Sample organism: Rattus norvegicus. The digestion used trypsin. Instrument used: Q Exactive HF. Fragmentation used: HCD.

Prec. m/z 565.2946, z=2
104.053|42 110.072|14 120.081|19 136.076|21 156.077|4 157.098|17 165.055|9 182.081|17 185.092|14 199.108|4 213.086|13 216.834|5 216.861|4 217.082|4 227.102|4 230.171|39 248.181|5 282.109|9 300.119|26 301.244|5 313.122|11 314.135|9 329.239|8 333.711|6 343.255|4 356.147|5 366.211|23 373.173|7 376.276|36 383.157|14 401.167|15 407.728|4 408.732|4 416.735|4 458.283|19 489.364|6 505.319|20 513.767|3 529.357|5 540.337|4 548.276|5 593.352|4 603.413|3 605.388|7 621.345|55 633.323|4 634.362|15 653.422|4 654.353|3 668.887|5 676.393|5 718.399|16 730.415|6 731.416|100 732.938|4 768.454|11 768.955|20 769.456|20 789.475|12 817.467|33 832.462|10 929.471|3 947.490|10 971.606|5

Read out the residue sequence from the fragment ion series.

The precursor, m/z 565.2946 with charge state 2+, has neutral mass 1128.575 Da.

Starting from a proton (1.007), the b series reads from the N-terminus:
b1 329.239: +328.232 = V with the terminal +229.16
b2 458.283: +129.044 = E
b3 621.345: +163.062 = Y
b4 718.399: +97.054 = P
b5 817.467: +99.068 = V
From the last b ion up to MH+ less water: 294.10 = perhaps F + M(+15.99), or M + Y (order unknown)

From these steps alone: (+229.16)-VEYPV{294.10}.

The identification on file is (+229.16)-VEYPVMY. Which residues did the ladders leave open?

294.10 Da is MY, whose residues add up to 294.104.
Total: 1128.573 Da calculated, 1128.575 Da from the precursor.

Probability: 0.98
Fragment matches: 104.053 immonium M | 136.076 immonium Y | 182.081 y1+ | 230.171 cleaved tag | 301.244 a1+ | 313.122 y2+ | 329.239 b1+ | 458.283 b2+ | 593.352 a3+ | 621.345 b3+ | 718.399 b4+ | 789.475 a5+ | 817.467 b5+